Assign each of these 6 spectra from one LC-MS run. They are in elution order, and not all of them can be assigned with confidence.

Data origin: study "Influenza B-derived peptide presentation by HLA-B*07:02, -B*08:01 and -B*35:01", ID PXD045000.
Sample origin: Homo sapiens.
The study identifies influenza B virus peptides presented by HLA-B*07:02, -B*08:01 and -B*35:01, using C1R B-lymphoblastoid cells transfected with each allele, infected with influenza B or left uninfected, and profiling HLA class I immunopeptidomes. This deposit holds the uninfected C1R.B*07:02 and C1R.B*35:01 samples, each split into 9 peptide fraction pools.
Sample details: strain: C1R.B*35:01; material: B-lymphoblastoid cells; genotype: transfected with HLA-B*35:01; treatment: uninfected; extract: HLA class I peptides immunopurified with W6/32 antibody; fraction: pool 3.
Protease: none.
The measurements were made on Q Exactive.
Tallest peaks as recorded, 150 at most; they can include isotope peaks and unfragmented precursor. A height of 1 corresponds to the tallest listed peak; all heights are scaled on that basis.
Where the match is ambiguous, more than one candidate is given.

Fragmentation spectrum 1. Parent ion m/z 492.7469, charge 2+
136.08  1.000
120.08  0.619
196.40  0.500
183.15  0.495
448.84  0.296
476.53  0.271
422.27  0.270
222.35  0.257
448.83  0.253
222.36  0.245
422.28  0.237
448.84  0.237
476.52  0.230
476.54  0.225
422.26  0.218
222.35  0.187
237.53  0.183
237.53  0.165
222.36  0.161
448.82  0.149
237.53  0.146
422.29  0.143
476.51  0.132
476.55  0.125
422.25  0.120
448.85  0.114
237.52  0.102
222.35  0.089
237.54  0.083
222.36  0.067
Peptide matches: no peptide assigned

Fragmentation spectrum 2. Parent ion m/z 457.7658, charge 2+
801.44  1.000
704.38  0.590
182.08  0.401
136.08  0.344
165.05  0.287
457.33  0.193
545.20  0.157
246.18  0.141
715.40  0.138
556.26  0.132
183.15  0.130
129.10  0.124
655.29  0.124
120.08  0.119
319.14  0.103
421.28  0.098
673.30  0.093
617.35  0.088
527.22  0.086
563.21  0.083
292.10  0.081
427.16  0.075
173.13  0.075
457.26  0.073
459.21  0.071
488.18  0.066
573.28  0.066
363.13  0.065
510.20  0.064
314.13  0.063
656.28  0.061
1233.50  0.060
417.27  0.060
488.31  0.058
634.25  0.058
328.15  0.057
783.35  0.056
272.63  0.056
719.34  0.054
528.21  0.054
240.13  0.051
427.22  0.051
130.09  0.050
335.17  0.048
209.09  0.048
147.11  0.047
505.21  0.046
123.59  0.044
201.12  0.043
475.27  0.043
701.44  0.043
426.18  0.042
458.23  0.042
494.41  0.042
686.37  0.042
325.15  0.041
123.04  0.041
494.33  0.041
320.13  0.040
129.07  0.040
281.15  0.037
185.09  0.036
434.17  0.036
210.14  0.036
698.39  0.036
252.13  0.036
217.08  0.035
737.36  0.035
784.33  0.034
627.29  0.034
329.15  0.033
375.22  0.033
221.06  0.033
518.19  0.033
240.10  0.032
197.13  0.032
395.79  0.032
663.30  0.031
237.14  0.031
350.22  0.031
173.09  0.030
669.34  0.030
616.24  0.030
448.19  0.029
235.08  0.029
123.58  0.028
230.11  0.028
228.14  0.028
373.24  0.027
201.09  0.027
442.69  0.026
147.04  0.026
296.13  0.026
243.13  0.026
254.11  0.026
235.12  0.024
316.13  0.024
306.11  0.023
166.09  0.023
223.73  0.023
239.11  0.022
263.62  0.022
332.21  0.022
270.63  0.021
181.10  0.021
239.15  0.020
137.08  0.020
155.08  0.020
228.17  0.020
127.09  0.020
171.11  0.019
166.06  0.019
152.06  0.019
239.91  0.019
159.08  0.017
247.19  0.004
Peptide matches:
1. LPSEIEVK	firm, 99%
What each peak is: 129.10 y1-H2O, 130.09 y1-NH3, 147.11 y1, 183.15 a2, 228.17 y2-H2O, 246.18 y2, 247.19 y2 isotope, 296.13 int(PSE-H2O), 314.13 int(PSE), 375.22 y3, 427.22 b4, 459.21 int(SEIE), 488.31 y4, 556.26 int(PSEIE), 617.35 y5, 669.34 b6, 686.37 y6-H2O, 704.38 y6, 801.44 y7

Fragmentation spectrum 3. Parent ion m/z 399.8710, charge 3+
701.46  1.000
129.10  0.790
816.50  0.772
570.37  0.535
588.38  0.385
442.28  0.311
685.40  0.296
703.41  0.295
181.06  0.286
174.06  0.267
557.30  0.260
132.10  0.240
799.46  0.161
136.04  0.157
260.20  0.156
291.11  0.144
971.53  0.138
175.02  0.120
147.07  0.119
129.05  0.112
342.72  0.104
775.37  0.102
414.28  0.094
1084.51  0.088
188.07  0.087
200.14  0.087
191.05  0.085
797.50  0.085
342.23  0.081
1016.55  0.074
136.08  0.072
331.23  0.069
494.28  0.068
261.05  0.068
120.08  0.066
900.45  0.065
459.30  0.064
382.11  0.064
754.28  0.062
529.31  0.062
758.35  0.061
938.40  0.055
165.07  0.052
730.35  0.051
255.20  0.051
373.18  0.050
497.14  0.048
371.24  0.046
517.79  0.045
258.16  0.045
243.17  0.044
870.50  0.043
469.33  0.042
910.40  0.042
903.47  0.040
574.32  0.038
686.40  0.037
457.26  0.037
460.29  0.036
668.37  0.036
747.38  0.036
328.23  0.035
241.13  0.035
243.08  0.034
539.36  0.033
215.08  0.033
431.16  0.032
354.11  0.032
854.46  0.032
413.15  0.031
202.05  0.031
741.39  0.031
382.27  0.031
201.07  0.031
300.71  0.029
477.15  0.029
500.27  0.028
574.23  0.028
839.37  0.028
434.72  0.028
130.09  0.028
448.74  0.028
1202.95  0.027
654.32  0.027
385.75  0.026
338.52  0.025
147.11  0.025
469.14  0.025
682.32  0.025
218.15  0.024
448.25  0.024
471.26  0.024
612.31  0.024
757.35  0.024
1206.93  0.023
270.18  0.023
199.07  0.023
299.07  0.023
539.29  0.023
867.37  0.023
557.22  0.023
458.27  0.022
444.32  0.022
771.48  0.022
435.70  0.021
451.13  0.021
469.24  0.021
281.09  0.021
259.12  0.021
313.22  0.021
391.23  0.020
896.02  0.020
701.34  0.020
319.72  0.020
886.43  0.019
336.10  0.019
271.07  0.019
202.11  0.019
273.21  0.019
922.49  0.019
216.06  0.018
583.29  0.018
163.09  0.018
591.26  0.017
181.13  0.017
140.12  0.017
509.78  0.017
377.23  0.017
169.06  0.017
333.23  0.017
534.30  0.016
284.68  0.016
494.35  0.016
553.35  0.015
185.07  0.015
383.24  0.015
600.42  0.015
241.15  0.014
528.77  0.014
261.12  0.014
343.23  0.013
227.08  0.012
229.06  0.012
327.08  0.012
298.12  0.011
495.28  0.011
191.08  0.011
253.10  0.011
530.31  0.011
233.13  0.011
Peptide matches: unknown

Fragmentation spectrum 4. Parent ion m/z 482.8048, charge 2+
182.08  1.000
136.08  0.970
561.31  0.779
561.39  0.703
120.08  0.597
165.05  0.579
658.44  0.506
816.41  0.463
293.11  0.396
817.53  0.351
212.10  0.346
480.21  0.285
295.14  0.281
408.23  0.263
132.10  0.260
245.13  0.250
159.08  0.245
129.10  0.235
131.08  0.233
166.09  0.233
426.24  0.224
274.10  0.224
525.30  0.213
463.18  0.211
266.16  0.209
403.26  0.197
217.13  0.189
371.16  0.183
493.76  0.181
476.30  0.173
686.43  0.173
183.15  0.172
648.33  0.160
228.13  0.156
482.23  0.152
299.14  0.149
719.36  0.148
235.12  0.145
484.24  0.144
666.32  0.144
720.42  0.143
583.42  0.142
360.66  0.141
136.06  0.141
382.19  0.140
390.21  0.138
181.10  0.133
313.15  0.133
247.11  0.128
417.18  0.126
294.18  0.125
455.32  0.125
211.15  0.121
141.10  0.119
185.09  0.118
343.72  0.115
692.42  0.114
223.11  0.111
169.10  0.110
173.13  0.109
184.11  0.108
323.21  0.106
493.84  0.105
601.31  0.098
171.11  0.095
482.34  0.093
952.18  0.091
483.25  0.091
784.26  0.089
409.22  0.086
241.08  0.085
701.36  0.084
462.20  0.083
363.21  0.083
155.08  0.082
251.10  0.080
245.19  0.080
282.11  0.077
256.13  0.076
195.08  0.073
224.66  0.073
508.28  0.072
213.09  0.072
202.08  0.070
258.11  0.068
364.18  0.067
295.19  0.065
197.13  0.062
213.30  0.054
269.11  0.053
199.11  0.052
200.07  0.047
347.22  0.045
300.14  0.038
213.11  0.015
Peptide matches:
1. FPHKPIIL	good, 85%
2. something unlisted	speculative, 15%
What each peak is: 132.10 y1, 217.13 a2, 245.13 b2, 245.19 y2, 382.19 b3, 455.32 y4, 583.42 y5, 692.42 a6, 720.42 b6, 817.53 y7

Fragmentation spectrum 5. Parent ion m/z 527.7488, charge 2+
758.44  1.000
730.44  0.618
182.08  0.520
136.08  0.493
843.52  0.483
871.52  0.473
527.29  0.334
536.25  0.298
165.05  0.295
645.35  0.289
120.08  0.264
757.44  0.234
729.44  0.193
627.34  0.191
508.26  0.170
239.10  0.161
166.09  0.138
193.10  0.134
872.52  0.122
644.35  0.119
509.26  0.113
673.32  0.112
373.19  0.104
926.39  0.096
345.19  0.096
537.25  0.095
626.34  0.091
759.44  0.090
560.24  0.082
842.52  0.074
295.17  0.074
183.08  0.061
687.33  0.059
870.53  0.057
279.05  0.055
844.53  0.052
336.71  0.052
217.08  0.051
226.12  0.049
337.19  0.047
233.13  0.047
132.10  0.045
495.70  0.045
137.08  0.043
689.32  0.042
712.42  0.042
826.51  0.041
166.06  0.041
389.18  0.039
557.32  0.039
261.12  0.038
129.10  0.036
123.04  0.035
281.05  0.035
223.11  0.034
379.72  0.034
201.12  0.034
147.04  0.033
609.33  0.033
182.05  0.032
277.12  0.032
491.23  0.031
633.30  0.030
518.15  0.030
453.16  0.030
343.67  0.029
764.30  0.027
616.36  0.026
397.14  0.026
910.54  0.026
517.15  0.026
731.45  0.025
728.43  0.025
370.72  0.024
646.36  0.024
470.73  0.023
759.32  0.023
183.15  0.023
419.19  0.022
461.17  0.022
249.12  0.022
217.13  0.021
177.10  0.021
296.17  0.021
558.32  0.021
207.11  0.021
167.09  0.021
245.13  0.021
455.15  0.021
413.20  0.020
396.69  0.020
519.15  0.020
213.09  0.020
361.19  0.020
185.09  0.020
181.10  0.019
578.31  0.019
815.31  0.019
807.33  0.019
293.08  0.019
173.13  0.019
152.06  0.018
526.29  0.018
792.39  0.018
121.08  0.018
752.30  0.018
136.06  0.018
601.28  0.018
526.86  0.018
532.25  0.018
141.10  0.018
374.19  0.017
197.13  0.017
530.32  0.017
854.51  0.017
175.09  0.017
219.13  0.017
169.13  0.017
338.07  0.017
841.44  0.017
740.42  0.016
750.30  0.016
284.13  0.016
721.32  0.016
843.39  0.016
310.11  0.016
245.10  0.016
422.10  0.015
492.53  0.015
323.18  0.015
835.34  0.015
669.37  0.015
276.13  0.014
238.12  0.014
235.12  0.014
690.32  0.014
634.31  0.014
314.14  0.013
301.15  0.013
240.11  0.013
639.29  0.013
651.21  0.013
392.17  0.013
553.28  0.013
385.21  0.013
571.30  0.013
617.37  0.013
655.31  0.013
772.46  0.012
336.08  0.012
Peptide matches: unknown

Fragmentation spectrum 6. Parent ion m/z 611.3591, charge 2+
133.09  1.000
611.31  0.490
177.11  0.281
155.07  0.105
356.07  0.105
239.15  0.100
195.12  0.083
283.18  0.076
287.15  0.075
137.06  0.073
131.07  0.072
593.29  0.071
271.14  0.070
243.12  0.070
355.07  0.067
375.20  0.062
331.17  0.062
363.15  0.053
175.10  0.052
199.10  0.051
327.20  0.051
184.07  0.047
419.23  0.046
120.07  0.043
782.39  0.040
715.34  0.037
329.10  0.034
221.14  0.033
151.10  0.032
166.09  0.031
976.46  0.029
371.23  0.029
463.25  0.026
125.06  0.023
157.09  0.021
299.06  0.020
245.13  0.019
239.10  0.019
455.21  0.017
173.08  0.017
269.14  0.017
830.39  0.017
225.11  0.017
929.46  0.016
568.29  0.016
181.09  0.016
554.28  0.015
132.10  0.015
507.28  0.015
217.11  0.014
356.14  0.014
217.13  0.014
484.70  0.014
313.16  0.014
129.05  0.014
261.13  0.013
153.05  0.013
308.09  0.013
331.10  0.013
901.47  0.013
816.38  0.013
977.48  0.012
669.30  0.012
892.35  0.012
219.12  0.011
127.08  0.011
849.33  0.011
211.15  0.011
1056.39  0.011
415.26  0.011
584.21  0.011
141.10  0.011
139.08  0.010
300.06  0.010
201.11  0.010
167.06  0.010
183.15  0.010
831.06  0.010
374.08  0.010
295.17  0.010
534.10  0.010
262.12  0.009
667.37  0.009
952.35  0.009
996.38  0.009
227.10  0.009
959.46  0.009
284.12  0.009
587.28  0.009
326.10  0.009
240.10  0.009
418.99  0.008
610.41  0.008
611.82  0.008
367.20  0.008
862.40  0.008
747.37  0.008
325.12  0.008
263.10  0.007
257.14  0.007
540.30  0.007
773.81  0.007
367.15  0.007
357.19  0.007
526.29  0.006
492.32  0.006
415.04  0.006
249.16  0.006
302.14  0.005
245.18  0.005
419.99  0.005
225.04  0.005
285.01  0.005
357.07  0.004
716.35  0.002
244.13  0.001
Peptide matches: none found